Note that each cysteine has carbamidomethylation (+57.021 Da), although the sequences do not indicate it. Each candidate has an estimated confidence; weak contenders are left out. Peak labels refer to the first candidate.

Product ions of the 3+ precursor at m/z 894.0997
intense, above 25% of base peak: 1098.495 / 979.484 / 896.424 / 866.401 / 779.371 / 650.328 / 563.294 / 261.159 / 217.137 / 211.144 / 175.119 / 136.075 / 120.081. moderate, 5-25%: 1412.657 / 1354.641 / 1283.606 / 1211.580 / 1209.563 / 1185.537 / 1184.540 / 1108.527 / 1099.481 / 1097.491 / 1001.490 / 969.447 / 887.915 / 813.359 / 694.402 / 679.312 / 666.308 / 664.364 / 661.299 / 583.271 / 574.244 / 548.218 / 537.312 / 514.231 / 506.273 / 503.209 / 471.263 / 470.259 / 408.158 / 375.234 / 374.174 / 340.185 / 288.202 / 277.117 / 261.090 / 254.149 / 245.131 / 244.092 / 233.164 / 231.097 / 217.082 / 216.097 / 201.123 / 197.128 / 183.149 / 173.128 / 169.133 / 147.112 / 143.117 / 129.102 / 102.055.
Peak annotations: 175.12 y1, 375.23 y3, 506.27 y4, 563.29 y5, 650.33 y6, 779.37 y7, 866.40 y8, 979.48 y9, 1108.53 y10, 896.42 y16++, 1001.49 y18++, 245.13 b2, 374.17 b3, 679.31 b6, 887.92 y16-NH3++, 661.30 b6-H2O, 217.14 a2, 173.13 int. IS-CO, 183.15 int. PL-CO, 201.12 int. IS, 211.14 int. PL, 216.10 int. EN-CO, 217.08 int. SE, 231.10 int. ET, 244.09 int. EN, 261.09 int. ME, 277.12 int. EF, 340.19 int. PLE, 408.16 int. MEF, 583.27 int. PLENE, 664.36 int. PLPLEN, 102.06 Imm-E, 120.08 Imm-F
Leading candidate: IMEFSAPLPLENETEISESGMTVR 99%
Share of listed intensity explained: 64%
Backbone bonds with an ion: 13 of 23
Protein: Centrosomal protein of 170 kDa (CEP170, Q5SW79)
Position in protein: 603-626
Organism: Homo sapiens
Stretches of unproven order: I1-M2, F4-A6, P7-L8, P9-T14, T22-V23

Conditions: Sampled organism(s): Homo sapiens. Sample details: method: strong cation exchange fractionation; extract: strong cation exchange peptide fraction; fraction: SCX fraction 4. Digested with trypsin. Note that fragmentation was by HCD.